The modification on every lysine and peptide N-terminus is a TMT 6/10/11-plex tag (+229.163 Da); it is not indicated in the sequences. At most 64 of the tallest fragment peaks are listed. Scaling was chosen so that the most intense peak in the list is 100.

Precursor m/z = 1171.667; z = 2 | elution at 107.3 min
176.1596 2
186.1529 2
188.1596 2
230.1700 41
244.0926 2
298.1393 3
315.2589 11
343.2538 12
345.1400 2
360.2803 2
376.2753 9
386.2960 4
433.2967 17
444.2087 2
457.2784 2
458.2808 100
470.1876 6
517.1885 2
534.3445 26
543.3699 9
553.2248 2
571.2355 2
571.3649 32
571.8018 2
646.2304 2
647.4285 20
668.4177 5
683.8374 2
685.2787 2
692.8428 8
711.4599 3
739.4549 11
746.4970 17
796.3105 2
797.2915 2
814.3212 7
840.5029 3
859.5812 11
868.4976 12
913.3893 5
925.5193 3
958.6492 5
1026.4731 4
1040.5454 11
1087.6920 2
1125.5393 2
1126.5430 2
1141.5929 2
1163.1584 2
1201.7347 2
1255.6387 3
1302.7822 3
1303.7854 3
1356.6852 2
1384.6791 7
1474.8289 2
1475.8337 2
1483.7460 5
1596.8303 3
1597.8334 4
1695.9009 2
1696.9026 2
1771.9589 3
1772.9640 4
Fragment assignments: [(376.2753, "y1"), (433.2967, "y2"), (534.3445, "y3"), (647.4285, "y4"), (746.4970, "y5"), (859.5812, "y6"), (958.6492, "y7"), (1087.6920, "y8"), (1201.7347, "y9"), (1302.7822, "y10"), (1474.8289, "y12"), (1771.9589, "y15"), (343.2538, "b1"), (458.2808, "b2"), (571.3649, "b3"), (668.4177, "b4"), (739.4549, "b5"), (868.4976, "b6"), (925.5193, "b7"), (1040.5454, "b8"), (1141.5929, "b9"), (1255.6387, "b10"), (1384.6791, "b11"), (1483.7460, "b12"), (1596.8303, "b13"), (1695.9009, "b14"), (315.2589, "a1"), (543.3699, "a3"), (711.4599, "a5"), (840.5029, "a6"), (1356.6852, "a11"), (1163.1584, "parent-NH3^2"), (244.0926, "internal NE"), (298.1393, "internal PAE"), (345.1400, "internal TNE"), (444.2087, "internal TNEV"), (470.1876, "internal PAEGD"), (571.2355, "internal PAEGDT"), (230.1700, "cleaved tag"), (1303.7854, "y10 isotope"), (1475.8337, "y12 isotope"), (1597.8334, "b13 isotope"), (1696.9026, "b14 isotope"), (1772.9640, "y15 isotope")]
Call: IDLPAEGDTNEVIVITGK - 0.99
Mods: only the fixed ones | Theoretical neutral mass: 2341.3146 Da | Matched intensity: 89% | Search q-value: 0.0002 | Neutral mass: 2341.319 Da | Residues whose order the peaks leave open: none

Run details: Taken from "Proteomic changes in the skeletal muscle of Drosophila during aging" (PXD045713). The sample comes from Drosophila melanogaster. Experimental condition: run type: fraction series; strain: w1118; material: thorax (skeletal muscle), male; mixed conditions: age 1 week and 8 weeks; fraction: 13. The enzyme used for digestion was trypsin. Fragment spectra were generated by HCD and measured on Orbitrap Fusion.